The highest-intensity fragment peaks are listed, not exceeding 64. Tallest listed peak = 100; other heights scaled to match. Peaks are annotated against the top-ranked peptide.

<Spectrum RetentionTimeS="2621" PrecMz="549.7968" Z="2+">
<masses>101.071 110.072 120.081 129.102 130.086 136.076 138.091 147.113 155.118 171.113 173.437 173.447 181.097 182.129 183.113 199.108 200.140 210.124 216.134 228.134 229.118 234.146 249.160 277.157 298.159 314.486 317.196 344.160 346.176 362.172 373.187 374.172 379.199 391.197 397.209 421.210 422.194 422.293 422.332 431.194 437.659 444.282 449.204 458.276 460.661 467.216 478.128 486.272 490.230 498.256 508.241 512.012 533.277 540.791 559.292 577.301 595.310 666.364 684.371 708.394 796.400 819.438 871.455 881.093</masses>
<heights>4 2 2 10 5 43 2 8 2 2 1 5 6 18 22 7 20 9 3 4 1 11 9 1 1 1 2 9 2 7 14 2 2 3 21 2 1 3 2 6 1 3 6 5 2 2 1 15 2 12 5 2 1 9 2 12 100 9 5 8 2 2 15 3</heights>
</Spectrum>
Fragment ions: 101.071: a(1) | 129.102: y(1)-H2O | 130.086: y(1)-NH3 | 136.076: imm. Y | 147.113: y(1) | 171.113: internal PT-CO | 181.097: internal PT-H2O | 199.108: internal PT | 200.140: a(2) | 210.124: b(2)-H2O | 216.134: y(2)-H2O | 228.134: b(2) | 234.146: y(2) | 249.160: internal YI-CO | 277.157: internal YI | 298.159: y(5)^2 | 344.160: internal PTY-H2O | 362.172: internal PTY | 373.187: b(3)-H2O | 374.172: b(3)-NH3 | 379.199: y(3)-H2O | 391.197: b(3) | 397.209: y(3) | 449.204: internal PTYS | 486.272: b(4)-H2O | 498.256: y(4) | 540.791: parent-H2O^2 | 577.301: y(5)-H2O | 595.310: y(5) | 684.371: b(6)-H2O | 708.394: y(6) | 871.455: y(7)
Rank 1: QVYIPTYSK
Confidence: 99%
Elemental formula: C52H79N11O15
Error: +3.0 ppm
Bond coverage: 7 of 8
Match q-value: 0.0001
Source protein: Metastasis-associated protein MTA3 (MTA3, Q9BTC8)
Position in protein: 336-344
Protein's organism: Homo sapiens
Observed mass: 1097.579 Da
Stretches of unproven order: Q1-V2

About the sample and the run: The sample is from Homo sapiens. Prep note: protease digestion skipped. MS instrument: Orbitrap Fusion.